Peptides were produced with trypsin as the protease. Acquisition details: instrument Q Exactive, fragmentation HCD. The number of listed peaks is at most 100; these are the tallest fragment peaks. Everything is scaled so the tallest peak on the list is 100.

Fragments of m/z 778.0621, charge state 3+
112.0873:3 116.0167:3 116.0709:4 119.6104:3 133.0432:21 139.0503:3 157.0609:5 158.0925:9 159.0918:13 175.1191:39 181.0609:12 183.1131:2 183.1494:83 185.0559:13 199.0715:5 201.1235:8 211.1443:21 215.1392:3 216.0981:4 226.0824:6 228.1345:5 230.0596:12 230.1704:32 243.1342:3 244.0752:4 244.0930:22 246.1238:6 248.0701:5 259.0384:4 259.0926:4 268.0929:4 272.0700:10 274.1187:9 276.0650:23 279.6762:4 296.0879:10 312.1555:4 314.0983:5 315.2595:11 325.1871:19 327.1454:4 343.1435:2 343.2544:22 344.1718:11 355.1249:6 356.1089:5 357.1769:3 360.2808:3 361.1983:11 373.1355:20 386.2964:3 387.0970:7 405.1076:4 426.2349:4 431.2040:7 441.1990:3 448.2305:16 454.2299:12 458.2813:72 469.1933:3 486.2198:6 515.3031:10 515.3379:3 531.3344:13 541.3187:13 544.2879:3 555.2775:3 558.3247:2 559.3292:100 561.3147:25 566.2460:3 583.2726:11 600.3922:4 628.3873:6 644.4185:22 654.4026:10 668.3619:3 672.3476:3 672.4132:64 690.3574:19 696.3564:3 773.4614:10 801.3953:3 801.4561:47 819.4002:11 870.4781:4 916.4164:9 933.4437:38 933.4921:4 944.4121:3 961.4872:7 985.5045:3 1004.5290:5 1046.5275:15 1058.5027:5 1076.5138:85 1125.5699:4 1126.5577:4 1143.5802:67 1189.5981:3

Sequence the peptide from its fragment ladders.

The precursor at m/z 778.0621, charge 3+, has a neutral mass of 2331.164 Da.

Reading the y ions from the C-terminus, with water plus a proton (19.018) as the start:
y1 175.1191: +156.1013 = R
y2 361.1983: +186.0792 = W
y3 448.2305: +87.0322 = S
y4 561.3147: +113.0842 = L/I
y5 690.3574: +129.0427 = E
y6 819.4002: +129.0428 = E
y7 933.4437: +114.0435 = N
y8 1046.5275: +113.0838 = L/I
y9 1143.5802: +97.0527 = P
The whole peptide (MH+) lies 1188.59 above the last y ion, matching a gap (residues unknown)

b series from the N-terminal end, starting value H+ (1.007):
b1 343.2544: +342.2471 = L/I with the terminal +229.16
b2 458.2813: +115.0269 = D
b3 559.3292: +101.0479 = T
b4 672.4132: +113.0840 = L/I
b5 801.4561: +129.0429 = E
b6 961.4872: +160.0311 = C(+57.02)
b7 1076.5138: +115.0266 = D
b8 1189.5981: +113.0843 = L/I

matched_peptide = (tmt)-LDTIEC(cam)DIPINEELSWR; calculated_mass = 2331.162 Da. The ladders do not distinguish L from I.

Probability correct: 99%
Assignments: y1 (175.12); y2 (361.20); y3 (448.23); y4 (561.31); y5 (690.36); y6 (819.40); y7 (933.44); y8 (1046.53); y9 (1143.58); b1 (343.25); b2 (458.28); b3 (559.33); b4 (672.41); b5 (801.46); b6 (961.49); b7 (1076.51); b8 (1189.60); y1-NH3 (158.09); y2-NH3 (344.17); y3-NH3 (431.20); y4-NH3 (544.29); y5-H2O (672.35); y6-H2O (801.40); y7-NH3 (916.42); y9-H2O (1125.57); y9-NH3 (1126.56); b3-H2O (541.32); b4-H2O (654.40); b7-H2O (1058.50); a1 (315.26); a3 (531.33); a4 (644.42); a5 (773.46); a6 (933.49); internal LS-H2O (183.11); internal IP-CO (183.15); internal LS (201.12); internal IP (211.14); internal TI (215.14); internal NE-CO (216.10); internal NE-H2O (226.08); internal IN (228.13); internal IE (243.13); internal NE (244.09); internal SW-CO (246.12); internal C(cam)D-CO (248.07); internal EE (259.09); internal SW (274.12); internal C(cam)D (276.07); internal PIN (325.19); internal NEE-H2O (355.12); internal INE (357.18); internal NEE (373.14); internal EC(cam)D-H2O (387.10); internal EC(cam)D (405.11); internal PINE (454.23); internal INEE (486.22); internal PINEE (583.27); internal PINEEL (696.36); immonium R-NH3 (112.09); immonium C(cam) (133.04); immonium W (159.09); whole tag (230.17)